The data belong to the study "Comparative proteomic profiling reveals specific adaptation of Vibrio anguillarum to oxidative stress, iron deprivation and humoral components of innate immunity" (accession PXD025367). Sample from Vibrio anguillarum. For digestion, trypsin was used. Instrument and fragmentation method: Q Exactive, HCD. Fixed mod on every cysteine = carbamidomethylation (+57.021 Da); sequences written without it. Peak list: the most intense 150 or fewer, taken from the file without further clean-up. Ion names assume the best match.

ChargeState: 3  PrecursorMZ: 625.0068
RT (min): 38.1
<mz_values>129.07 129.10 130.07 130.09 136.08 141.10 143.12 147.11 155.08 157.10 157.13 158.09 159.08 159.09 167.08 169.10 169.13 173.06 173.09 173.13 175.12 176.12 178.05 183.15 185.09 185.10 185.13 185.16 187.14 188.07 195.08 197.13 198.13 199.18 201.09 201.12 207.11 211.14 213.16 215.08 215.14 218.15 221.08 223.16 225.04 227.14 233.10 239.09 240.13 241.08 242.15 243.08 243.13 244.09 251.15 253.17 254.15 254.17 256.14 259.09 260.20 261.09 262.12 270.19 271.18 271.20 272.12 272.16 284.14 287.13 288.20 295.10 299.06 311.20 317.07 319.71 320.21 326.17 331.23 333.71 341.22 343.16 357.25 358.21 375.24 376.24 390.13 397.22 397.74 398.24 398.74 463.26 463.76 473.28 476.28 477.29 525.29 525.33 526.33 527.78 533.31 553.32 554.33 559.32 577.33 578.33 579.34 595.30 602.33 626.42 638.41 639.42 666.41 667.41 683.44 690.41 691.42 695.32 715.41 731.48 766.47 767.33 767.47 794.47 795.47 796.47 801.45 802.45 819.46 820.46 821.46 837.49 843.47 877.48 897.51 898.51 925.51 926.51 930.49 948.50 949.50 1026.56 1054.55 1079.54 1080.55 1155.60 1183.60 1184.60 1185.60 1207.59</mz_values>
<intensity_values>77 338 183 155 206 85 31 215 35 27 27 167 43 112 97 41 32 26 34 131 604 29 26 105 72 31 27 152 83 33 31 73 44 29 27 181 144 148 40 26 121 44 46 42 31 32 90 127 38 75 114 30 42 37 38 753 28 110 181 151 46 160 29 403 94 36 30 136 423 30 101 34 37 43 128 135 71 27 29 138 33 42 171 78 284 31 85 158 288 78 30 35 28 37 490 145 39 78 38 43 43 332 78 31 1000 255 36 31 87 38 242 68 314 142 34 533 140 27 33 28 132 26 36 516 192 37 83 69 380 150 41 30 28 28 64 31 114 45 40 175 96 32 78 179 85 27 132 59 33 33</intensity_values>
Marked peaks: 175.12 [y1 +R], 288.20 [y2 +L], 375.24 [y3 +S], 476.28 [y4 +T], 577.33 [y5 +T], 690.41 [y6 +L], 819.46 [y7 +E], 948.50 [y8 +E], 1079.54 [y9 +M], 1207.59 [y10 +Q], 270.19 [b2 +LR], 553.32 [b4 +PW], 666.41 [b5 +L], 333.71 [b5^2], 794.47 [b6 +Q], 397.74 [b6^2], 925.51 [b7 +M], 463.26 [b7^2], 1054.55 [b8 +E], 527.78 [b8^2], 1183.60 [b9 +E], 158.09 [y1-NH3], 271.18 [y2-NH3], 358.21 [y3-NH3], 559.32 [y5-H2O], 801.45 [y7-H2O], 930.49 [y8-H2O], 595.30 [y10-H2O^2], 253.17 [b2-NH3], 525.33 [a4], 638.41 [a5], 766.47 [a6], 897.51 [a7], 1026.56 [a8], 1155.60 [a9], 173.13 [internal SL-CO], 187.14 [internal LT-CO], 197.13 [internal LT-H2O], 201.12 [internal SL], 215.14 [internal LT], 233.10 [internal ME-CO], 241.08 [internal EE-H2O], 242.15 [internal LQ], 243.08 [internal ME-H2O], 243.13 [internal EL], 256.14 [internal PW-CO], 259.09 [internal EE], 261.09 [internal ME], 284.14 [internal PW], 390.13 [internal MEE], 397.22 [internal PWL], 525.29 [internal PWLQ], 159.09 [Imm-W], 176.12 [y1 iso1], 254.17 [b2-NH3 iso1], 271.20 [b2 iso1], 376.24 [y3 iso1], 398.24 [b6^2 iso1], 398.74 [b6^2 iso2], 463.76 [b7^2 iso1], 477.29 [y4 iso1], 526.33 [a4 iso1], 554.33 [b4 iso1], 578.33 [y5 iso1], 579.34 [y5 iso2], 639.42 [a5 iso1], 667.41 [b5 iso1], 691.42 [y6 iso1], 767.47 [a6 iso1], 795.47 [b6 iso1], 796.47 [b6 iso2], 802.45 [y7-H2O iso1], 820.46 [y7 iso1], 821.46 [y7 iso2], 898.51 [a7 iso1], 926.51 [b7 iso1], 949.50 [y8 iso1], 1080.55 [y9 iso1], 1184.60 [b9 iso1], 1185.60 [b9 iso2]
Assignment: LRPWLQMEELTTSLR
Conf.: 0.99
Modifications: none
Molecular formula: C83H137N23O24S
Intensity explained: 73%
Bond coverage: 12 of 14
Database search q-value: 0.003
Neutral mass: 1871.999 Da
Cleavage: one end was not made by the enzyme
Order not shown by the fragments: L1-R2, P3-W4